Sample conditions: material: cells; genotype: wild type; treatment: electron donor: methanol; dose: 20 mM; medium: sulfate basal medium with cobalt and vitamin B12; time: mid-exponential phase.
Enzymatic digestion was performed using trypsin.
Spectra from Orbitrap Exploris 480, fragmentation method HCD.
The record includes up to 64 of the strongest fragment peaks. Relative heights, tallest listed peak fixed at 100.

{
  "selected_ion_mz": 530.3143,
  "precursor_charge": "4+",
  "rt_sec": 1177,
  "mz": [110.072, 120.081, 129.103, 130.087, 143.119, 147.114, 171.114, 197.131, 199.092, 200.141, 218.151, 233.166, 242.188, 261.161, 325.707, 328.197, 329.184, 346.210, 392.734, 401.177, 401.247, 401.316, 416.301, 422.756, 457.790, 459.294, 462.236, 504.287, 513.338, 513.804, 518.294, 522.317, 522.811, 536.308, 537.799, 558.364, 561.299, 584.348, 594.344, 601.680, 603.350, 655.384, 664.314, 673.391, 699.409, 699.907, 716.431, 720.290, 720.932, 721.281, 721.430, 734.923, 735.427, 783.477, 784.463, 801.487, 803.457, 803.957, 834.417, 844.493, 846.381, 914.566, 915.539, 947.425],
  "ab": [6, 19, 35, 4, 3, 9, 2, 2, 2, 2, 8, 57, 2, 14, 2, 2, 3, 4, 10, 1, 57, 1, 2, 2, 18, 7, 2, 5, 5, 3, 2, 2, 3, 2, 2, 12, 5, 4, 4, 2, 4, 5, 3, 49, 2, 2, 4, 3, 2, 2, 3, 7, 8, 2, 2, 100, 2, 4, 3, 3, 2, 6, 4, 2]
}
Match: VRLEHRPGELPLAHPVLGK
Conf.: 0.90
Calculated mass: 2117.2222 Da | Cleavages seen: 6 of 18 | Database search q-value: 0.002 | Protein match: Molybdopterin molybdenumtransferase (C3Y92_15510, A0A4P6HT03) | Precursor neutral mass: 2117.228 Da | Residues the ladder does not order: V1-E9, P11-L12, P15-G18
Explained peaks:
147.114: y1
513.338: y5
325.707: y6^2
721.430: y7
537.799: b9^2
594.344: b10^2
699.409: b12^2
734.923: b13^2
803.457: b14^2
129.103: y1-18
130.087: y1-17
914.566: y9-17
655.384: y13-18^2
120.081: b2-17^2
110.072: immonium H
699.907: b12^2 13C
735.427: b13^2 13C
803.957: b14^2 13C